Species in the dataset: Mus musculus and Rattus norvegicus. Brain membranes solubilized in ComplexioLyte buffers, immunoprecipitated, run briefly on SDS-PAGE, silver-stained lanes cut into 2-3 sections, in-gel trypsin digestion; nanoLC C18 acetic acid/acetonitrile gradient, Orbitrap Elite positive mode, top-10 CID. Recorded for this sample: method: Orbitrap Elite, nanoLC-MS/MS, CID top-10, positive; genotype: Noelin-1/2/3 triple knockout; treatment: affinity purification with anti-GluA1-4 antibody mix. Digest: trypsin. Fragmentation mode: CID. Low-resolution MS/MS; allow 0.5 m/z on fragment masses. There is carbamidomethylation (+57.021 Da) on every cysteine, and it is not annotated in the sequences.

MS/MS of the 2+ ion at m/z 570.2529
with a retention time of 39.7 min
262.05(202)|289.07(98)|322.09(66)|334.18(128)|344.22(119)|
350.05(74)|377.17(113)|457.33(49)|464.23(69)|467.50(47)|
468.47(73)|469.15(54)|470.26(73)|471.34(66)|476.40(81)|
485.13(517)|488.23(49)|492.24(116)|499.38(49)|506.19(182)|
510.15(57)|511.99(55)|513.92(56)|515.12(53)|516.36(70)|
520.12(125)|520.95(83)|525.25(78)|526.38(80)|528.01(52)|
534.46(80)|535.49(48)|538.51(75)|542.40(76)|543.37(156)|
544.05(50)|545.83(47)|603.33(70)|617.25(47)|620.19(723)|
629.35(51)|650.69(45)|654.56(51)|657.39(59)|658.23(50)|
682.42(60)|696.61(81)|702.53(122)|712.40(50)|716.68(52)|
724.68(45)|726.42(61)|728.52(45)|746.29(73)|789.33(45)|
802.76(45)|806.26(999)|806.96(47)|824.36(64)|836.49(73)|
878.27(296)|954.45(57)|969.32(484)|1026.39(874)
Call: IGYWNEDDK
Reliability: high
Formula: C51H70N12O18; Calculated monoisotopic mass: 1138.4931 Da; Precursor mass error: -1.6 ppm; Explained intensity: 61%; Precursor neutral mass: 1138.491 Da; Order taken from the database: D8-K9
Fragment annotation: 806.26 is y6+; 1026.39 is y8+; 620.19 is y5+; 485.13 is y7++; 969.32 is y7+; 878.27 is b7+; 262.05 is y2+; 506.19 is y4+; 334.18 is b3+; 520.12 is b4+; 492.24 is a4+; 377.17 is y3+; 746.29 is b6-NH3+; 488.23 is y4-H2O+; 617.25 is b5-NH3+; 789.33 is y6-NH3+